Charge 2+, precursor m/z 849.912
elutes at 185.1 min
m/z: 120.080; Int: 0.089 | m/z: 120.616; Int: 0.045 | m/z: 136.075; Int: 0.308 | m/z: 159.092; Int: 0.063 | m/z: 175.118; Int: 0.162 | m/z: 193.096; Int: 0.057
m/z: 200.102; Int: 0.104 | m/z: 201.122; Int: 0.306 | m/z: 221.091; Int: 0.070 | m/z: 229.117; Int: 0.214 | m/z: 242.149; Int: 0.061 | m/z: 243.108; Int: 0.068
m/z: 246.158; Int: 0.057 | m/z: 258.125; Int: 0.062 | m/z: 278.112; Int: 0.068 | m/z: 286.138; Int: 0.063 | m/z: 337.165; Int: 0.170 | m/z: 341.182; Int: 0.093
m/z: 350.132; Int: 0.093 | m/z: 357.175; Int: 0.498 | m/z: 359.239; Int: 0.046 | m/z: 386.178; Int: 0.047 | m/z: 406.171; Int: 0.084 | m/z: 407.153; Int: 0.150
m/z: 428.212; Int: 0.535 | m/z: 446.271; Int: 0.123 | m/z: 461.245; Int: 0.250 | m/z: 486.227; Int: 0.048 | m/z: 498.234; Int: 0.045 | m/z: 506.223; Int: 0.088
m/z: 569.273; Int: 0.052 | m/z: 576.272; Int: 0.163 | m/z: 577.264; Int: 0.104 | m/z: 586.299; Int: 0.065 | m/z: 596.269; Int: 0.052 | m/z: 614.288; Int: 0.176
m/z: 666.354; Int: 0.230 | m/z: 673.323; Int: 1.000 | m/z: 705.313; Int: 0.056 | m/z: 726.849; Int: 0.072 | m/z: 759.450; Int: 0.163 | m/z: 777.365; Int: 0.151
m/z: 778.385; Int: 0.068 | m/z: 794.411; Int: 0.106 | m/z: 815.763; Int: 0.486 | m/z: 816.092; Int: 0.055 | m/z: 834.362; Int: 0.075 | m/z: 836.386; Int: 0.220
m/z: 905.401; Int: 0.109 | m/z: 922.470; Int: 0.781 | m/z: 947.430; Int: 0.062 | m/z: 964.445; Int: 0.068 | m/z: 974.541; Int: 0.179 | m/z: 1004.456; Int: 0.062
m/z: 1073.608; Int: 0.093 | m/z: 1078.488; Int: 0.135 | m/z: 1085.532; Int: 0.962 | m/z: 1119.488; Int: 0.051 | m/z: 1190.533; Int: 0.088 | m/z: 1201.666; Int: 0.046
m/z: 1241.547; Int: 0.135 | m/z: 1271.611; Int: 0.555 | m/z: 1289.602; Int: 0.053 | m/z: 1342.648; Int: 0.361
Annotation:
* 136.075 = imm Y
* 159.092 = imm W
* 175.118 = y1
* 193.096 = internal GY-CO
* 200.102 = internal QA
* 201.122 = a2
* 221.091 = internal GY
* 229.117 = b2
* 242.149 = internal LQ
* 243.108 = internal GQG
* 258.125 = internal AW
* 357.175 = b3
* 359.239 = y3
* 386.178 = internal QAW
* 406.171 = internal GQGY
* 428.212 = b4
* 446.271 = y4
* 586.299 = a5
* 614.288 = b5
* 666.354 = y6
* 726.849 = y13-H2O 2+
* 794.411 = y7
* 922.470 = y9
* 1085.532 = y10
* 1271.611 = y11
* 1342.648 = y12
Candidates:
* DLQAWYAGQGYSLAR, 99%
Formula: C77H111N21O23; Bond coverage: 10 of 14; Order not fixed by the main ion series: D1-L2, A7-G8, G10-Y11, L13-A14

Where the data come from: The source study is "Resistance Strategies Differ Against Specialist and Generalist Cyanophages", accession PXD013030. Experimental condition: organism: Synechococcus; treatment: cyanophage infection. Protease used: trypsin. Fragment spectra were generated by HCD and measured on Q Exactive.